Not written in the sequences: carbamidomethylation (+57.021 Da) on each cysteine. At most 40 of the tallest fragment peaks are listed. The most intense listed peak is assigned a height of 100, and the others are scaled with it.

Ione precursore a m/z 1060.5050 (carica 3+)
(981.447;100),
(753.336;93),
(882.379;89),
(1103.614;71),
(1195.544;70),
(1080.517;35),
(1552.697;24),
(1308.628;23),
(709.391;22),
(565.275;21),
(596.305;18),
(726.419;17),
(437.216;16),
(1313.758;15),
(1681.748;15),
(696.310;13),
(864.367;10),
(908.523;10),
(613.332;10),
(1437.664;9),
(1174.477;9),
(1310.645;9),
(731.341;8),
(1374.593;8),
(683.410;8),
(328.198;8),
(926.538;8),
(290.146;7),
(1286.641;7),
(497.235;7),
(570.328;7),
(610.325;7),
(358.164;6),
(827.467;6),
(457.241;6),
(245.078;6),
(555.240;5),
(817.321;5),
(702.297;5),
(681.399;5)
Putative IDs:
#1 VGK[+43.0058]EGVITVEDGTGLEDELDVVEGMQFDR [85%]
Precursor error: -1.4 ppm
Share of listed intensity explained: 79%
Matched peaks: 981.45 y8; 753.34 y6; 882.38 y7; 1195.54 y10; 1080.52 y9; 1552.70 y13; 1308.63 y11; 709.39 b7-NH3; 565.28 y4; 596.31 b6-NH3; 726.42 b7; 437.22 y3; 1681.75 y14; 696.31 y5; 864.37 y7-H2O; 908.52 b9-H2O; 613.33 b6; 1437.66 y12; 328.20 b3; 926.54 b9; 290.15 y2; 497.24 b5-NH3; 358.16 internal LED; 827.47 b8; 457.24 b4; 245.08 internal ED

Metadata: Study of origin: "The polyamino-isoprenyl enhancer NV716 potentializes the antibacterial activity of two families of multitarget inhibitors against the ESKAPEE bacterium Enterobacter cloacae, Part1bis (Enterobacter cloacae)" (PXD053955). The sample was taken from Enterobacter cloacae. Experimental condition: strain: ATCC 23355; material: cell lysate; extract: streptavidin enrichment of click-labelled proteins. The digestion used trypsin. The measurements were made on Q Exactive Plus. The software merged each recognised isotope cluster into one peak at charge 1.